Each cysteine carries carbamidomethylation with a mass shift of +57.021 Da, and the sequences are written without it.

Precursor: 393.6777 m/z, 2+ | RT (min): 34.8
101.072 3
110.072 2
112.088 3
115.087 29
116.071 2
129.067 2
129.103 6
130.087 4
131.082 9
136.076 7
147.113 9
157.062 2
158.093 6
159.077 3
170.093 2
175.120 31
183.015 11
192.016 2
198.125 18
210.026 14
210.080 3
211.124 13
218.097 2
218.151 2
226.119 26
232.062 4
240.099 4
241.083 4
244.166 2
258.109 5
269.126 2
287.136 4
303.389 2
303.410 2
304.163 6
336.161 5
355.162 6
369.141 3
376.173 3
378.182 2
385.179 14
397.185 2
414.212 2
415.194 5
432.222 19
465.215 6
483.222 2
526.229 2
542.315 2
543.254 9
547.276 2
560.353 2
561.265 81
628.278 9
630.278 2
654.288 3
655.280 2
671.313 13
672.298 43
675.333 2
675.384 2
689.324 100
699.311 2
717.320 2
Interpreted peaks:
  147.11 y1
  218.15 y2
  378.18 y3
  465.22 y4
  628.28 y5
  699.31 y6
  159.08 b2
  129.10 y1-H2O
  130.09 y1-NH3
  131.08 a2
  136.08 imm. Y
What it could be:
1. SAYSCAK, 90%
Modifications: only the fixed ones; Molecular formula: C32H51N9O12S; Backbone bonds with an ion: 6 of 6; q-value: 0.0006; Protein: RE01590p (Dmel\CG13126, Q9VL60); Position in protein: 426-432; Residues whose order the peaks leave open: none

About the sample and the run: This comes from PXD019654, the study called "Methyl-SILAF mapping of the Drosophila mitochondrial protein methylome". Material from Drosophila melanogaster was analysed. Proteins were digested with trypsin. MS/MS fragmentation: HCD.